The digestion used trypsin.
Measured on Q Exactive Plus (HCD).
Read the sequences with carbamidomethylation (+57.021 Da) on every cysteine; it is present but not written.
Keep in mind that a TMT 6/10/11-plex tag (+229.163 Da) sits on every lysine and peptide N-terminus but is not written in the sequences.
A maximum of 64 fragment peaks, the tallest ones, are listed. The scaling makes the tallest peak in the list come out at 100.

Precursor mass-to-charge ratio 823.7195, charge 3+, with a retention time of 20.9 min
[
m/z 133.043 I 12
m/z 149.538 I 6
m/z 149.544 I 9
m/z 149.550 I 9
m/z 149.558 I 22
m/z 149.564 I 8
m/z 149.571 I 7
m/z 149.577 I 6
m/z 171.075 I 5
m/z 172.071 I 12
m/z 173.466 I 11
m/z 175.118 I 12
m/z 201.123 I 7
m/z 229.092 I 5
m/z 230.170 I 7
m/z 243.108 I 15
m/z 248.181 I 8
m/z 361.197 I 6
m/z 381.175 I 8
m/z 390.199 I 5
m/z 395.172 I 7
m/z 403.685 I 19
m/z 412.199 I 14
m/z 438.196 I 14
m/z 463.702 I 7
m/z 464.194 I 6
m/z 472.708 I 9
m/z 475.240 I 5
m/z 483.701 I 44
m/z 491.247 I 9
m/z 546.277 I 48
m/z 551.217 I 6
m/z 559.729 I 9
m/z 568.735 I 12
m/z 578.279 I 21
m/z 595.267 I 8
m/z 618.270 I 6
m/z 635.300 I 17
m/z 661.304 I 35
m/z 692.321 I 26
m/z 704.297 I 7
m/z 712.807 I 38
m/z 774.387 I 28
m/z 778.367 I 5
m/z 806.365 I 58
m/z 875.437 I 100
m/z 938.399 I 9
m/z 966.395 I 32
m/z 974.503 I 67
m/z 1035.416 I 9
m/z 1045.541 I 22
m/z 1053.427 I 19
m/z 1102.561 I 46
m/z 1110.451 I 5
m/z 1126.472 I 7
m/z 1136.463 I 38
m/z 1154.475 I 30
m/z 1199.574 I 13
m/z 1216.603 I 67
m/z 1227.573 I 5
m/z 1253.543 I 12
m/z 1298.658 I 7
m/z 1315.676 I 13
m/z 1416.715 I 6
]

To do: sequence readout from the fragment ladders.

The precursor, m/z 823.7195 with charge state 3+, has neutral mass 2468.137 Da.

y ions read from the C-terminal end; the starting point is water plus a proton (19.018):
y1 175.118: +156.100 = R
y2 361.197: +186.079 = W
y3 475.240: +114.043 = N
y4 546.277: +71.037 = A
y5 661.304: +115.027 = D
y6 774.387: +113.083 = L/I
y7 875.437: +101.050 = T
y8 974.503: +99.066 = V
y9 1045.541: +71.038 = A
y10 1102.561: +57.020 = G
y11 1216.603: +114.042 = N
y12 1315.676: +99.073 = V
y13 1416.715: +101.039 = T
How far from the last y ion to MH+? 1052.43 = a gap of unknown composition

b series, read from the N-terminus, beginning at a proton (1.007):
b1 390.199: +389.192 = C(+57.02) with the terminal +229.16
b2 491.247: +101.048 = T
b3 578.279: +87.032 = S
b4 635.300: +57.021 = G
b5 692.321: +57.021 = G
b6 806.365: +114.044 = N
b7 966.395: +160.030 = C(+57.02)
b8 1053.427: +87.032 = S
b9 1154.475: +101.048 = T
b10 1253.543: +99.068 = V

Peptide match CTSGGNCSTVNGAVTIDANWR; calc. mass 2468.138 Da. The ladders do not distinguish L from I.

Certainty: 99%
Peak annotations: 875.437 [y7], 974.503 [y8], 1216.603 [y11], 806.365 [b6], 546.277 [y4], 1102.561 [y10], 1136.463 [b9-H2O], 661.304 [y5], 966.395 [b7], 1154.475 [b9], 774.387 [y6], 692.321 [b5], 1045.541 [y9], 578.279 [b3], 1053.427 [b8], 635.300 [b4], 243.108 [NGA internal], 1199.574 [y11-NH3], 1315.676 [y12], 1253.543 [b10], 175.118 [y1], 172.071 [GN internal], 133.043 [imm. C(cam)], 1035.416 [b8-H2O], 491.247 [b2], 938.399 [a7], 230.170 [cleaved tag], 1126.472 [a9], 201.123 [TV internal], 1416.715 [y13], 361.197 [y2], 778.367 [a6], 229.092 [GGN internal], 475.240 [y3], 390.199 [b1]